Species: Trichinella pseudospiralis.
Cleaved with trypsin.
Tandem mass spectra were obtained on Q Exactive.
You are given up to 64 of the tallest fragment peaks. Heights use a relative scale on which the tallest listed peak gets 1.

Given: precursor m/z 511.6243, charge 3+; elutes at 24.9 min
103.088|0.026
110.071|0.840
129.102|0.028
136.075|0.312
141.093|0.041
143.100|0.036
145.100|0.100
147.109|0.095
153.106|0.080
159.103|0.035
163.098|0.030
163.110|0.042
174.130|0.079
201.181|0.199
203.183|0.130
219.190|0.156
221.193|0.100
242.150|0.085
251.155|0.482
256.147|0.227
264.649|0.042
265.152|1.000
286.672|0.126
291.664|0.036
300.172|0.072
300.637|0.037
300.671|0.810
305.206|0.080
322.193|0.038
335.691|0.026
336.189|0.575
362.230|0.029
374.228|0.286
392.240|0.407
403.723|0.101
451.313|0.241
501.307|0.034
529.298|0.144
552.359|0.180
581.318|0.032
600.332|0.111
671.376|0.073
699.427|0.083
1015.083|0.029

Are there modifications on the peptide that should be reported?
Yes. The peptide carries the following: an iTRAQ 8-plex tag on the N-terminus and an iTRAQ 8-plex tag on K8.

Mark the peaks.
y(1) +K[+304.2054] = 451.313 | y(2) +T = 552.359 | y(3) +F = 699.427 | b(1) +[+304.2054]-S = 392.240 | b(2) +H = 529.298 | b(2) 2+ = 265.152 | b(3) +A = 600.332 | b(3) 2+ = 300.671 | b(4) +A = 671.376 | b(4) 2+ = 336.189 | b(2)-H2O 2+ = 256.147 | b(3)-H2O 2+ = 291.664 | a(2) = 501.307 | imm H = 110.071 | imm Y = 136.075

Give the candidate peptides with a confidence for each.
#1 [+304.2054]-SHAAYFTK[+304.2054] (0.99)

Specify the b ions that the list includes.
b1, b2, b3 and b4.

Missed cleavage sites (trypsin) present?
No missed sites.

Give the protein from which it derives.
Uncharacterized protein (T4E_4996, A0A0V0XJ19), residues 63 to 70; number of other genes with the same peptide: 3.